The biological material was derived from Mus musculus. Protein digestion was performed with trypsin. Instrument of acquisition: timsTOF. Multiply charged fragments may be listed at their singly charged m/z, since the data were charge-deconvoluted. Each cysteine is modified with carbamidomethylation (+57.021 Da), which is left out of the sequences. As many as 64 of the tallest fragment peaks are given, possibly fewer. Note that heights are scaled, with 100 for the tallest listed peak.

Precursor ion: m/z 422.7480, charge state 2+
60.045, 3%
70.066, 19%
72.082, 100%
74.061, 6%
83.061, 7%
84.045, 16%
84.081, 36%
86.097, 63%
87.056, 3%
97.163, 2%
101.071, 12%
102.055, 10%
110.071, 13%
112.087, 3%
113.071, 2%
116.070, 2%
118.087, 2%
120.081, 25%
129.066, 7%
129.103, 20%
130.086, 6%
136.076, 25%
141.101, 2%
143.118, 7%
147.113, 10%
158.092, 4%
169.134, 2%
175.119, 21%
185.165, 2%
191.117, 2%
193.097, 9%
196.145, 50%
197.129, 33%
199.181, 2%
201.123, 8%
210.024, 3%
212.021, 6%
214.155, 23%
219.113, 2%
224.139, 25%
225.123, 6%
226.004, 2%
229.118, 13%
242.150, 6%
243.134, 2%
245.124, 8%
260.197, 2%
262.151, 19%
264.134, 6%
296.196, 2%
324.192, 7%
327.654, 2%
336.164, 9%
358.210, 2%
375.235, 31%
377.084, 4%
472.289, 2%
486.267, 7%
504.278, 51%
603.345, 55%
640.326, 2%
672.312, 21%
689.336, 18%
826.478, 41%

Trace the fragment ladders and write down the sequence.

The precursor ion (m/z 422.7480, charge 2+) has a neutral mass of 843.481 Da.

y series read C-terminus first; origin at water plus a proton (19.018):
y1 175.119: +156.101 = R
y2 262.151: +87.032 = S
y3 375.235: +113.084 = L/I
y4 504.278: +129.043 = E
y5 603.345: +99.067 = V
Step from the final y ion to the whole peptide (MH+): 241.14 = possibly L/I + Q (order not shown)

These steps get as far as {241.14}VELSR, leaving the gaps open. Read L as L or I.

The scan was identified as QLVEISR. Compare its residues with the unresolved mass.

QL accounts for the 241.14 gap (calc. 241.143).
Its calculated mass is 843.481 Da, and the precursor gives 843.481.

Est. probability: 99%
Fragment annotation: S immonium at 60.05, V immonium at 72.08, E-H2O immonium at 84.05, L/I immonium at 86.10, a_1 at 101.07, E immonium at 102.06, R-NH3 immonium at 112.09, y_1-NH3 at 158.09, y_1 at 175.12, internal IS at 201.12, a_2 at 214.16, b_2-H2O at 224.14, b_2-NH3 at 225.12, internal VE at 229.12, b_2 at 242.15, internal EI at 243.13, y_2-NH3 at 245.12, y_2 at 262.15, b_3-NH3 at 324.19, y_3-NH3 at 358.21, y_3 at 375.24, y_4-H2O at 486.27, y_4 at 504.28, y_5 at 603.35